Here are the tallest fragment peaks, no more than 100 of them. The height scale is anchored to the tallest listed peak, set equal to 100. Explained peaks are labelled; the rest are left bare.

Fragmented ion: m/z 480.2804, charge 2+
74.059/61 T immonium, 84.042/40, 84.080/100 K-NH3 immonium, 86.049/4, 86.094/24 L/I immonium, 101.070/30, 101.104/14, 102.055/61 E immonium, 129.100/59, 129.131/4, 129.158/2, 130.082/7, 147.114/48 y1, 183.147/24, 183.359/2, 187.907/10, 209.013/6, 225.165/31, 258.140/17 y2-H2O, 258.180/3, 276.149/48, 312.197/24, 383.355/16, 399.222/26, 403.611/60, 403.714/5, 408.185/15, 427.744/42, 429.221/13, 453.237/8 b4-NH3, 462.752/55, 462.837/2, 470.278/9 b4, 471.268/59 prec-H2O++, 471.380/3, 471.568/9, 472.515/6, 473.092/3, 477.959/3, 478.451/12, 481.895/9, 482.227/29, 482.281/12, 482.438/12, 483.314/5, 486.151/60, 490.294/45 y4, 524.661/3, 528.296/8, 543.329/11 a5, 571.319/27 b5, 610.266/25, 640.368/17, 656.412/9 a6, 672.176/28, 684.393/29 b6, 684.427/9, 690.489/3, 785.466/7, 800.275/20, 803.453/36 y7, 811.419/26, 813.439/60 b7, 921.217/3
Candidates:
* RLEATLEK (90%)
Mods: none; Molecular formula: C41H74N12O14; Error: +1.6 ppm; Matched intensity: 41%; Backbone bonds with an ion: 5 of 7; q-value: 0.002; From protein: Large ribosomal subunit protein uL1 (rpl1P, I3R885); Location: 183-190; Organism: Haloferax mediterranei; Precursor neutral mass: 958.546 Da

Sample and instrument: The sample comes from Haloferax mediterranei ATCC 33500. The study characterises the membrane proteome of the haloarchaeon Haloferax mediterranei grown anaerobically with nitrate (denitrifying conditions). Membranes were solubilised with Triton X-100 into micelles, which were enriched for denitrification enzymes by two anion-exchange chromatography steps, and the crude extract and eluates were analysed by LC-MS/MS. The sample: strain: R-4 (ATCC 33500); material: membrane fraction (detergent micelles); genotype: wild type; treatment: anaerobic with 50 mM nitrate (denitrifying); time: 6 days anaerobic incubation; medium: 20% salt water with 0.5% yeast extract; extract: Triton X-100 solubilised membrane proteins; method: reversed-phase peptide LC, positive ESI QTOF, Auto MS/MS. Digestion was done with trypsin. Method used for fragmentation: CID.